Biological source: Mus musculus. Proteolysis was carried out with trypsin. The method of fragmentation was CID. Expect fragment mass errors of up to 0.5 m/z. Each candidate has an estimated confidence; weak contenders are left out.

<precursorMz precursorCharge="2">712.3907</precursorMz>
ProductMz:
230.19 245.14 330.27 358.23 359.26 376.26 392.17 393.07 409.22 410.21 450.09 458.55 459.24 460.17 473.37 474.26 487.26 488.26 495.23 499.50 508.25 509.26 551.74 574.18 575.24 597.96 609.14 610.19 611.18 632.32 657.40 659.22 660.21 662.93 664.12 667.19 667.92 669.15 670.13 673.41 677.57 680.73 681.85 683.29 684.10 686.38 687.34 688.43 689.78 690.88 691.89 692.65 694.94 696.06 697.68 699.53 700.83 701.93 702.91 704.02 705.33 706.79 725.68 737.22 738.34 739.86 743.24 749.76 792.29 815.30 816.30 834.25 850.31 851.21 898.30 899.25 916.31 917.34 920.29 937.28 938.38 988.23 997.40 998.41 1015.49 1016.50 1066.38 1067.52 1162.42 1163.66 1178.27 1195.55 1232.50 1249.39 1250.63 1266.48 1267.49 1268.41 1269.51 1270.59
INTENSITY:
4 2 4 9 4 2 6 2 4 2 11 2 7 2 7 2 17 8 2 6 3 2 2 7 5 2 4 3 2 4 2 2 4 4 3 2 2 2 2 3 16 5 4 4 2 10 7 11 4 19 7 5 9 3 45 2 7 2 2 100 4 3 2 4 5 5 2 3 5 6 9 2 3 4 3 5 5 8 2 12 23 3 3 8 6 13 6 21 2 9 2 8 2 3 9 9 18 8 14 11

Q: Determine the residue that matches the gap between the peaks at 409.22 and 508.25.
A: Measured gap 99.03 versus residue mass 99.07: a match to valine (V).

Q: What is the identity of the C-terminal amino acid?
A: That is arginine (R).

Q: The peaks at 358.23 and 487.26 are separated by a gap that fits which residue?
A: The gap equals 129.03 and corresponds to glutamate (E), which has a residue mass of 129.04.

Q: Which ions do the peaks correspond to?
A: 409.22 is y3 +FSR, 508.25 is y4 +V, 937.28 is y8, 358.23 is b1 +[TMT6plex]-Q, 487.26 is b2 +E, 574.18 is b3 +S, 815.30 is b5 +LQ, 1015.49 is b7 +TV, 392.17 is y3-NH3, 998.41 is b7-NH3, 330.27 is a1, 459.24 is a2

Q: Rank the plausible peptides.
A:
- [TMT6plex]-QESLQTVFSR (99%)

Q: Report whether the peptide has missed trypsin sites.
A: It has none.

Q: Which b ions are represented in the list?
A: b1, b2, b3, b5 and b7.